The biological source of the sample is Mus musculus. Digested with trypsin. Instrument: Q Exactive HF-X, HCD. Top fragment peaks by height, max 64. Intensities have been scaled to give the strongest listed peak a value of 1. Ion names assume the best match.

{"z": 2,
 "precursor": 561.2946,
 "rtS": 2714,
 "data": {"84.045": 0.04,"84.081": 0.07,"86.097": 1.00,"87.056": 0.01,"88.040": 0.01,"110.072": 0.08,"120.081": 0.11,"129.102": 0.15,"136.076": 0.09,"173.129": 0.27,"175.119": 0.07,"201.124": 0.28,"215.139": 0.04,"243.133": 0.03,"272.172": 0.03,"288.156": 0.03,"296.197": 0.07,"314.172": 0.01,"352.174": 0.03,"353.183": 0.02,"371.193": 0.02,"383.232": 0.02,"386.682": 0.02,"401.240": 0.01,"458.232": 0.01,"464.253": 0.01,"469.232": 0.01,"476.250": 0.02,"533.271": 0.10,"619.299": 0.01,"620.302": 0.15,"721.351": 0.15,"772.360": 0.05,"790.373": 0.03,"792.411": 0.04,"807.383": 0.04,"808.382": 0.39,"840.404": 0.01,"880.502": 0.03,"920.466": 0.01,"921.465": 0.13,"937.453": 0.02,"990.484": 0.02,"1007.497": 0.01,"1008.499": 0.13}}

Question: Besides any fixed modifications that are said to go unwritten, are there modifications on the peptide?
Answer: Yes; a heavy SILAC label on R11.

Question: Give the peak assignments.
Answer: 86.097 L/I immonium, 120.081 F immonium, 173.129 a2+, 201.124 b2+, 288.156 int SIS, 296.197 b3-H2O+, 352.174 y7-H2O++, 383.232 b4-H2O+, 401.240 b4+, 476.250 y4+, 533.271 y5+, 620.302 y6+, 721.351 y7+, 790.373 y8-H2O+, 808.382 y8+, 921.465 y9+, 990.484 y10-H2O+, 1008.499 y10+

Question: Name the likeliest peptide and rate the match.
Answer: ISISTSGGSFR(+10) [confident, 99%]

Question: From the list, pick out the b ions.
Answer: b2 and b4.

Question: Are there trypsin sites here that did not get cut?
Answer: It has none.

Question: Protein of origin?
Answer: Keratin, type II cytoskeletal 5 (KRT5, P13647, Homo sapiens), residues 74 to 84.

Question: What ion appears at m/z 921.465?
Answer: m/z 921.465 is labelled y9+, which refers to the last 9 residues (ISTSGGSFR), charge 1+.